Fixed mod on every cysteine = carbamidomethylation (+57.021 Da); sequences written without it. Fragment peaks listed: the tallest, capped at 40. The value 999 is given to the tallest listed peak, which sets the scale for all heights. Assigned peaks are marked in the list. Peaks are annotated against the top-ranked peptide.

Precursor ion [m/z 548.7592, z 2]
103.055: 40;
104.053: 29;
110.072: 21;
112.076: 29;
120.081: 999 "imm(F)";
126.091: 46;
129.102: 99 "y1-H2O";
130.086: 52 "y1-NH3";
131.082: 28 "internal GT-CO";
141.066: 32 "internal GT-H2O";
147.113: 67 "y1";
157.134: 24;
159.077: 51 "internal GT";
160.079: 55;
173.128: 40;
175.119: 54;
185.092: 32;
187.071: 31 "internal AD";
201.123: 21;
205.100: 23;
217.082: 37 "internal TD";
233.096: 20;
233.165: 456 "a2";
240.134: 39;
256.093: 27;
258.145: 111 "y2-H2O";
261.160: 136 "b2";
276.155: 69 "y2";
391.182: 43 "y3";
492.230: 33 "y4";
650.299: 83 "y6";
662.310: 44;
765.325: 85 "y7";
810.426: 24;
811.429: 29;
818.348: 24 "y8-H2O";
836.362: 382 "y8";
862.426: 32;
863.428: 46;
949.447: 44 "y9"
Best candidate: FLADGTTDEK 0.99
PTMs: none; Calculated mass: 1095.5084 Da; Cleavages seen: 8 of 9; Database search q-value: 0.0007; From protein: Aminopeptidase (bma-pam-1, A0A0H5S2I9); Taxon: Brugia malayi; Observed mass: 1095.504 Da; Residues the ladder does not order: G5-T6

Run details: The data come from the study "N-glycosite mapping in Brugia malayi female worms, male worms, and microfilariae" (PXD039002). Organism(s): Brugia malayi. Sample details: material: microfilariae; time: microfilariae; treatment: PNGase F deglycosylation in 18O water; extract: total tryptic peptides (no enrichment). Cleaved with trypsin. How were the spectra acquired? On Q Exactive, using HCD.